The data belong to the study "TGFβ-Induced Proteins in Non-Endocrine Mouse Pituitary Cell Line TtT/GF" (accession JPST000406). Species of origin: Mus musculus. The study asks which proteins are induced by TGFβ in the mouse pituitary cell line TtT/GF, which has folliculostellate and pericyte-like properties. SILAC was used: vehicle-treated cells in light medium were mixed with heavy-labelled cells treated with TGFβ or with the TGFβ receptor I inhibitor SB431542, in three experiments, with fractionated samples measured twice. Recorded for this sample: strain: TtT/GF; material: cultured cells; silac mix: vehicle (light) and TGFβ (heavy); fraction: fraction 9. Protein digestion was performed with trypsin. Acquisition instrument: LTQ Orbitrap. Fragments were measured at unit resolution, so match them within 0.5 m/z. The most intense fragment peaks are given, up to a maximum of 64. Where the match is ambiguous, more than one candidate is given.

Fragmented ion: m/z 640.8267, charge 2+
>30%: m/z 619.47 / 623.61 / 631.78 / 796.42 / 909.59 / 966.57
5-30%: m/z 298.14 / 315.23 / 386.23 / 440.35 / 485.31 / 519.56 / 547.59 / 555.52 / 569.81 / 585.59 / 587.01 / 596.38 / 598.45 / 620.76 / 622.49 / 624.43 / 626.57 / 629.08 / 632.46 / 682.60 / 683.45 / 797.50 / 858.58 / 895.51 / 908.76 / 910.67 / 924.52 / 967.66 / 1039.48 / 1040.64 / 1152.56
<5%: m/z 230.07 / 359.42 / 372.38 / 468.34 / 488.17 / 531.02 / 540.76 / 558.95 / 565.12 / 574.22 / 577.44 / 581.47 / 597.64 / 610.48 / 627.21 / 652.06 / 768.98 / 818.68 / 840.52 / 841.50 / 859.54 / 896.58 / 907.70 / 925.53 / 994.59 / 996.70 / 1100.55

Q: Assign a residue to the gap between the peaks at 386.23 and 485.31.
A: For a gap of 99.08, the match is valine (V), with residue mass 99.07.

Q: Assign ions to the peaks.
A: 298.14: b2-NH3, 315.23: b2, 386.23: b3, 440.35: y3, 468.34: b4-NH3, 485.31: b4, 598.45: b5, 631.78: p-H2O++, 683.45: y5, 796.42: y6, 797.50: y6 13C, 841.50: b7, 895.51: y7, 896.58: y7 13C, 966.57: y8, 967.66: y8 13C, 1100.55: b9

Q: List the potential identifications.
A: WQAVLQDC(+57.02)VR(+6.02)
Certainty: 0.99

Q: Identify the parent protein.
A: Protein Niban 2 (Niban2, Q8R1F1), residues 183 to 192.

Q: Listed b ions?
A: b2, b3, b4, b5, b7 and b9.